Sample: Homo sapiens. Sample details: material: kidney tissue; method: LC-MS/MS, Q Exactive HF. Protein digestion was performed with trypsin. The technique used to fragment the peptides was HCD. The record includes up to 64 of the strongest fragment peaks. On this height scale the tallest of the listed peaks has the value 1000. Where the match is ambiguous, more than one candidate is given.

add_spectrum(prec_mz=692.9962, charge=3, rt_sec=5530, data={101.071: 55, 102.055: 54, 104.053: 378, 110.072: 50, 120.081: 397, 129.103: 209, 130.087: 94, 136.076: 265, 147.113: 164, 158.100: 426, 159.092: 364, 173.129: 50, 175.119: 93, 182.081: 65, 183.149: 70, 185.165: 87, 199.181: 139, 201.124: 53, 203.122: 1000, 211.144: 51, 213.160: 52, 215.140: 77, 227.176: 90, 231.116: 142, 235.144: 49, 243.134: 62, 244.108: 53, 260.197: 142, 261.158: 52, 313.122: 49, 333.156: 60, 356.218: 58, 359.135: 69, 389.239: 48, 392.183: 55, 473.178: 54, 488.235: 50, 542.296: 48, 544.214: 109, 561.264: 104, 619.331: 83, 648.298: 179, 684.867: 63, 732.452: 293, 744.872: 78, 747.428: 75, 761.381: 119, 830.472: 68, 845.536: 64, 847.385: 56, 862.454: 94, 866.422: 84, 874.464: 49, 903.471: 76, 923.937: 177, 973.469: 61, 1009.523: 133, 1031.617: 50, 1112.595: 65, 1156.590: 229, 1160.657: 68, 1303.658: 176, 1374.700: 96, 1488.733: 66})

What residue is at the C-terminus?
Lysine [K].

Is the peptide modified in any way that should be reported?
Nope.

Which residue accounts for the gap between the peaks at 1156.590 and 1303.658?
The interval measures 147.068 and matches phenylalanine (F), residue mass 147.068.

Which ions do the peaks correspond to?
147.11 y1 +K, 260.20 y2 +L, 389.24 y3 +E, 619.33 y5 +TE, 747.43 y6 +K, 862.45 y7 +D, 1009.52 y8 +F, 1156.59 y9 +F, 1303.66 y10 +F, 1374.70 y11 +A, 1488.73 y12 +N, 744.87 y12++, 866.42 y14++ +GW, 923.94 y15++ +D, 973.47 y16++ +V, 231.12 b2 +MV, 129.10 y1-H2O, 130.09 y1-NH3, 203.12 a2, 215.14 internal EL-CO, 243.13 internal EL, 244.11 internal GW, 333.16 internal NAF, 359.14 internal DGW, 473.18 internal DGWN, 488.24 internal KTEE, 102.06 Imm-E, 104.05 Imm-M, 120.08 Imm-F, 159.09 Imm-W

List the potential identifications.
MVDGWNAFFFDKTEELK
Confidence: near certain
Could also be: none

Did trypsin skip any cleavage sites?
After K12; 1 in total.

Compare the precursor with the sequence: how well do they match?
Using the theoretical m/z of 692.9960, one obtains an error of +0.2 ppm.